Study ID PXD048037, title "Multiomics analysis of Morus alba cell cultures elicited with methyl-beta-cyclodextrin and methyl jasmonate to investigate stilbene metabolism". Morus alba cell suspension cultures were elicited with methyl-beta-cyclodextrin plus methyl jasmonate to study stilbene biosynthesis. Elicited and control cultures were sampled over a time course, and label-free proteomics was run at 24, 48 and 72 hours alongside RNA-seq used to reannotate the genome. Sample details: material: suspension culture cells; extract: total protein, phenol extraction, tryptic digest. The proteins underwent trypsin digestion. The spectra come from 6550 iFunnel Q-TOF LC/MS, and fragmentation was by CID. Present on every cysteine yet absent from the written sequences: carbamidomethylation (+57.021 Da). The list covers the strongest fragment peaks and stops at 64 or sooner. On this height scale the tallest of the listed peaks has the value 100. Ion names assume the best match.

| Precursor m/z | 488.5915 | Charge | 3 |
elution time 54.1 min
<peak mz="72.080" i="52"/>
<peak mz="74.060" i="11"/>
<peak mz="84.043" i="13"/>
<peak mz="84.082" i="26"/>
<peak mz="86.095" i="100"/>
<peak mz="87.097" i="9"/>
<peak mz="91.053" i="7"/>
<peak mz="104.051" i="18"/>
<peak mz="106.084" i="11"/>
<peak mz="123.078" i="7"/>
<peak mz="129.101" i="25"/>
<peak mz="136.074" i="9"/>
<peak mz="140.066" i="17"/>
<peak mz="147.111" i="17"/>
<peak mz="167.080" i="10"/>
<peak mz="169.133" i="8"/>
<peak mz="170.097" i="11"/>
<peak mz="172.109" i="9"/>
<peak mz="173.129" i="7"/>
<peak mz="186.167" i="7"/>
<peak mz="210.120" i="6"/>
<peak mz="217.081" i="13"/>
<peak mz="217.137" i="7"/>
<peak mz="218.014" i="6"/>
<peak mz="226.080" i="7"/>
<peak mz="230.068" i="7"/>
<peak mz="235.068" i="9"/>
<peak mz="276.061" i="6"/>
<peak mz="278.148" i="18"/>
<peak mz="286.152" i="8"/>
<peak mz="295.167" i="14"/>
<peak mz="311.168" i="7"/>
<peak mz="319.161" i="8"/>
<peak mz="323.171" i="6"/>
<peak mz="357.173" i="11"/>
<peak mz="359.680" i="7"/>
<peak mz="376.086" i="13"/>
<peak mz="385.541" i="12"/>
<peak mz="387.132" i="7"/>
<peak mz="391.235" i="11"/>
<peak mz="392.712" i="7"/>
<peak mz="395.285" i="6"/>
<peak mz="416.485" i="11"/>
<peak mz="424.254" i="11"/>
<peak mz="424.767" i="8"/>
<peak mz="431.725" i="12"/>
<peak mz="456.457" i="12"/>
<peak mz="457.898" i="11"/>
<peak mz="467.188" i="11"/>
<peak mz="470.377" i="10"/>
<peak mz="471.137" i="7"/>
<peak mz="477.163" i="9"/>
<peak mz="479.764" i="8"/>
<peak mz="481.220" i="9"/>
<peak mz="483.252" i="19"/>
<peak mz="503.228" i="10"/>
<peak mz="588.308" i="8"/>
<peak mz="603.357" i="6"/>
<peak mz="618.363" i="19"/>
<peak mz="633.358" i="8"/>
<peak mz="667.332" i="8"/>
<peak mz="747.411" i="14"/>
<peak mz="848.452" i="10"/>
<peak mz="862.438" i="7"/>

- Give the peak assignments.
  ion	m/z
y1	147.111
y1²⁺	74.060
y2	278.148
y3	391.235
y5	618.363
y6	747.411
y7	848.452
b4	503.228
y1-H2O	129.101
internal ENL	357.173
imm V	72.080
imm E-H2O	84.043
imm L/I	86.095
imm M	104.051

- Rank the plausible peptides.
  VKCDLTENLIMK
Confidence: 0.99

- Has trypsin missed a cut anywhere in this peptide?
  1, namely after K2.

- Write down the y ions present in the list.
  y1, y2, y3, y5, y6 and y7.

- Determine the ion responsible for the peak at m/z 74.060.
  m/z 74.060 is due to y1²⁺, that is, the last residue (K), charge 2+.

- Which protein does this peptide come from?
  Mitochondrial import receptor subunit TOM40-1-like protein (L484_021734, W9RWE4, Morus notabilis), residues 116 to 127.